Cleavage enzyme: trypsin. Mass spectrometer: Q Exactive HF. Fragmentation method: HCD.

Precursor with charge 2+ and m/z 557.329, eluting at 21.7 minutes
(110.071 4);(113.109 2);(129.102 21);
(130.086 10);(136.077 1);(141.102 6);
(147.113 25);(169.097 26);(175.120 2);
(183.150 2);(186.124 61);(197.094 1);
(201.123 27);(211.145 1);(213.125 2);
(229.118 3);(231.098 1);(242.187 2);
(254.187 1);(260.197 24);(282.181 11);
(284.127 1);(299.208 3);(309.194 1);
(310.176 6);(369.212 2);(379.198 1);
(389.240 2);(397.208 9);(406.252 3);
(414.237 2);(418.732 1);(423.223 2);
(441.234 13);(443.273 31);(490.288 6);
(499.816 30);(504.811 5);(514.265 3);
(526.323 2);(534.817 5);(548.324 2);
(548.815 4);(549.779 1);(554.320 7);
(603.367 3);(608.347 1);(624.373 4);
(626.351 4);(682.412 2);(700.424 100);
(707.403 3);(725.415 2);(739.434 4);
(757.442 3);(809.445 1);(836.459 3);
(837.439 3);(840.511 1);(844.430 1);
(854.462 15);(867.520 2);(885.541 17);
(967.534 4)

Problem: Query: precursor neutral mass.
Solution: Computed: 1112.643 Da. Method: (m/z − 1.00728) × 2.

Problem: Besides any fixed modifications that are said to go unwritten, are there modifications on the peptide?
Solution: Yes, it is modified: carbamidomethylation on K3.

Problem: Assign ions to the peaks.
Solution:
y1 +K 147.113
y2 +I 260.197
y3 +E 389.240
y4 +T 490.288
y5 +I 603.367
y6 +P 700.424
y7 +K(cam) 885.541
y7²⁺ 443.273
y8²⁺ +I 499.816
b2 +DI 229.118
b3 +K(cam) 414.237
b5 +PI 624.373
b6 +T 725.415
b7 +E 854.462
y1-H2O 129.102
y1-NH3 130.086
y2-H2O 242.187
y6-H2O 682.412
b3-NH3 397.208
b6-H2O 707.403
b7-NH3 837.439
b7-H2O²⁺ 418.732
a2 201.123
p-H2O²⁺ 548.324
p-NH3²⁺ 548.815
PI-CO internal 183.150
PI internal 211.145
TE internal 231.098
IK(cam) internal 299.208
PITE internal 441.234
PITEI internal 554.320

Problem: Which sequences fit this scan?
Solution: DIK(cam)PITEIK
Conf.: 0.90